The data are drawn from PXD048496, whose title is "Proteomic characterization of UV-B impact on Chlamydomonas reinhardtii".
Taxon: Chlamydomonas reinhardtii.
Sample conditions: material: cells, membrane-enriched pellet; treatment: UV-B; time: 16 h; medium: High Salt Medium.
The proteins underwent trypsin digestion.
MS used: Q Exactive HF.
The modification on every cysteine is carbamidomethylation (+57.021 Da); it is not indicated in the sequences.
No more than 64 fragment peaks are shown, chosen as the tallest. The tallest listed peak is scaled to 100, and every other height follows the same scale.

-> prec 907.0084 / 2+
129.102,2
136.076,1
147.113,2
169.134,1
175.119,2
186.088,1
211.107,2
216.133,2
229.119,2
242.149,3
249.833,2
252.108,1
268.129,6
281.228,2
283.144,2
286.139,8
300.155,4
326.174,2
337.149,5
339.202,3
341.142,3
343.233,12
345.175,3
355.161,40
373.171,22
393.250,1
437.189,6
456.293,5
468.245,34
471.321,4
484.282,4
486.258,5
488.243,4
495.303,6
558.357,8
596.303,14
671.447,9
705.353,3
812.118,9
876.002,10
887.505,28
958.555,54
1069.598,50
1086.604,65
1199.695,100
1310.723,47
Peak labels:
y11 1199.695
y10 1086.604
y9 958.555
y10-NH3 1069.598
y12-NH3 1310.723
b4-H2O 355.161
b5-H2O 468.245
y8 887.505
b4 373.171
b6-H2O 596.303
y3 343.233
y6 671.447
b3 286.139
y5 558.357
b3-H2O 268.129
b5 486.258
y4 471.321
a4 345.175
internal LQ 242.149
y1 147.113
b2-H2O 211.107
internal SK 216.133
b2 229.119
y1-H2O 129.102
Interpretation: [+27.9949]-VTGSLQLQATDLSKPVK
Certainty: good, 85%
Alternatives: something unlisted - speculative, 15%
Modifications: formylation on the N-terminus
Chemical formula: C79H137N21O27
Theoretical neutral mass: 1811.9993 Da
Precursor mass error: +1.6 ppm
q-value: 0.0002
Protein: Uncharacterized protein (CHLRE_05g241950v5, A8I528)
Taxon: Chlamydomonas reinhardtii
Measured neutral mass: 1812.002 Da
Stretches of unproven order: V1-T2, T10-D11, P15-V16